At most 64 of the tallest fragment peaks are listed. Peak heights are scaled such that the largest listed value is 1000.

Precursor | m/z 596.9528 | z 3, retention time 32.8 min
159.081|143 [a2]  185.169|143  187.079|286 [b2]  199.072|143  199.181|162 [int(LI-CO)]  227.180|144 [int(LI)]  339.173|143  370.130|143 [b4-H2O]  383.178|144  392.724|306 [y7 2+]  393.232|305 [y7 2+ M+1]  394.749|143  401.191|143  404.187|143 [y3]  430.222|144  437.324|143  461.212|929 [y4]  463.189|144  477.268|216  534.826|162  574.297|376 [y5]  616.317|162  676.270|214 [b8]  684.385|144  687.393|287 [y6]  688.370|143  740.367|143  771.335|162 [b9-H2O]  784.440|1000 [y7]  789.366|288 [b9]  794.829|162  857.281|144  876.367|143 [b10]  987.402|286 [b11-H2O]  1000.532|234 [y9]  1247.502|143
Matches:
- DASNGSSGLSEPLIGNDR (confidence 99%)
Modified residues: none; Chemical formula: C71H117N23O31; Theoretical neutral mass: 1787.8286 Da; Precursor mass error: +4.5 ppm; Bonds covered: 9 of 17; Neutral mass: 1787.837 Da; Order not shown by the fragments: D1-A2, S3-G8, N16-R18

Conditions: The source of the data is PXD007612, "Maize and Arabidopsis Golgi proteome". Organisms in this study: Arabidopsis thaliana and Zea mays. The study compares the proteomes of ER and Golgi membranes isolated by flotation centrifugation from etiolated maize coleoptiles and young Arabidopsis leaves, focusing on cell wall synthesis enzymes. Maize Golgi membranes were further separated by free-flow electrophoresis into fractions to examine how the proteins are distributed across them. The protease here was trypsin. Data acquired on TripleTOF 5600.